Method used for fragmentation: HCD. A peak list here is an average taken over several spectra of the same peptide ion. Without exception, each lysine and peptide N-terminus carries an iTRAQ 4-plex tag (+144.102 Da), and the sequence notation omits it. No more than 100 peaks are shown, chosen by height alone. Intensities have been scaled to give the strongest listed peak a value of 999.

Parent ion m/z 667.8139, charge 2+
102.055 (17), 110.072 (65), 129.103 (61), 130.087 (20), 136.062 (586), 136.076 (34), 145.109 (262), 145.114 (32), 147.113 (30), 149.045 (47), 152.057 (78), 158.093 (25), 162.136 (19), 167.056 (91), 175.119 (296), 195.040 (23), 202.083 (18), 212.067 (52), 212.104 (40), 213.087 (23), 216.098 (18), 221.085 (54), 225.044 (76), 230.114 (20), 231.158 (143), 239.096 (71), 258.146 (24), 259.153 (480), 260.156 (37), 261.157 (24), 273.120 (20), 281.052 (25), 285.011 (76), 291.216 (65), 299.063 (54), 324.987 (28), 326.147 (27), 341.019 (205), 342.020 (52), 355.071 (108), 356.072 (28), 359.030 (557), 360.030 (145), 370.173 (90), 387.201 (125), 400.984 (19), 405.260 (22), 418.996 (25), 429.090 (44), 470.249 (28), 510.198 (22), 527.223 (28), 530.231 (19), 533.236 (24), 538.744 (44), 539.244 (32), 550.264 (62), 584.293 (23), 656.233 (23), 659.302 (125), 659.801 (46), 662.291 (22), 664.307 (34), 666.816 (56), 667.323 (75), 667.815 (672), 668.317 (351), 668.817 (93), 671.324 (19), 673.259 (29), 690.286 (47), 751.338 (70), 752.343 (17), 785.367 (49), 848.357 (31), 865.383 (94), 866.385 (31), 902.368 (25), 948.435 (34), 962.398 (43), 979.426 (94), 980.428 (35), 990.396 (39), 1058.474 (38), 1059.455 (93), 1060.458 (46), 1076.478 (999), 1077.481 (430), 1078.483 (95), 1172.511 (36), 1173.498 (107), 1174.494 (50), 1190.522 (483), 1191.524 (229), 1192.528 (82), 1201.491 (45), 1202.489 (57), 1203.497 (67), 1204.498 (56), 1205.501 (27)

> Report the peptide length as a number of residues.
Its length is 10 residues.

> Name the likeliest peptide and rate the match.
NPNNSNYPDR
Confidence in the match: near certain, 99%

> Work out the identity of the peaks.
136.076 imm Y, 145.109 intact tag, 158.093 y1-NH3, 175.119 y1, 202.083 int. NS, 212.104 int. PN, 213.087 int. PD, 231.158 a1, 259.153 b1, 260.156 b1 isotope, 273.120 y2-NH3, 326.147 int. PNN, 370.173 y3-NH3, 387.201 y3, 470.249 b3, 527.223 int. PNNSN, 530.231 y9-NH3++, 533.236 y4-NH3, 538.744 y9++, 539.244 y9++ isotope, 550.264 y4, 584.293 b4, 659.302 precursor-NH3++, 659.801 precursor-NH3++ isotope, 664.307 y5, 667.815 precursor++, 668.317 precursor++ isotope, 668.817 precursor++ 2nd isotope, 671.324 b5, 690.286 int. PNNSNY, 751.338 y6, 752.343 y6 isotope, 785.367 b6, 848.357 y7-NH3, 865.383 y7, 866.385 y7 isotope, 948.435 b7, 962.398 y8-NH3, 979.426 y8, 980.428 y8 isotope, 1058.474 y9-H2O, 1059.455 y9-NH3, 1060.458 y9-NH3 isotope, 1076.478 y9, 1077.481 y9 isotope, 1078.483 y9 2nd isotope

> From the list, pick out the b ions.
b1, b3, b4, b5, b6 and b7.

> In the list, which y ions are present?
y1, y3, y4, y5, y6, y7, y8 and y9.

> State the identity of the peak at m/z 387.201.
m/z 387.201, ion y3, the last 3 residues (PDR), charge 1+.